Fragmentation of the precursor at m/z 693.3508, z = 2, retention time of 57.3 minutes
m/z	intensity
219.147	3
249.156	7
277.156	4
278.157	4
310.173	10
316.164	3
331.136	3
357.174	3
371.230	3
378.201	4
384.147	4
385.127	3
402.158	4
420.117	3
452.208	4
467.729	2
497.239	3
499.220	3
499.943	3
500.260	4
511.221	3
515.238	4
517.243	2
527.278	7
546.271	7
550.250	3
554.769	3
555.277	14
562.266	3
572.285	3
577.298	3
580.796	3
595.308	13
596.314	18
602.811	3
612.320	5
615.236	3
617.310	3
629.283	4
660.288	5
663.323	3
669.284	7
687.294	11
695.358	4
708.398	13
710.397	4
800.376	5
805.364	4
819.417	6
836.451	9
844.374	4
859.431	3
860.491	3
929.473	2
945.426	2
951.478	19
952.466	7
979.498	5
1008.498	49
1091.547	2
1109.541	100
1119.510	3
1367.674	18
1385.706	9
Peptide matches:
- YITGDQLGDLYK | 99%
Formula: C63H96N14O21
Order taken from the database: Y1-I2, G8-L10, Y11-K12
Fragment ions: {"277.156": "b2", "310.173": "y2", "357.174": "DQL internal", "378.201": "b3", "402.158": "TGDQ internal", "467.729": "y8-NH3^2", "546.271": "y10-H2O^2", "550.250": "b5", "555.277": "y10^2", "577.298": "y5-H2O", "595.308": "y5", "602.811": "y11-H2O^2", "708.398": "y6", "819.417": "y7-NH3", "836.451": "y7", "945.426": "b9-H2O", "951.478": "y8", "1008.498": "y9", "1109.541": "y10"}

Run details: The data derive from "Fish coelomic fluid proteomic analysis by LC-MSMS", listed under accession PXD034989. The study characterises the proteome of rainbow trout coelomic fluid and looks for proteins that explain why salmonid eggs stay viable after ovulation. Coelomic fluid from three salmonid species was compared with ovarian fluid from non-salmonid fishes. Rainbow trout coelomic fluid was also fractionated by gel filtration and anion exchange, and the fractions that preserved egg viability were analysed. Proteolysis: trypsin. Instrument used: timsTOF Pro.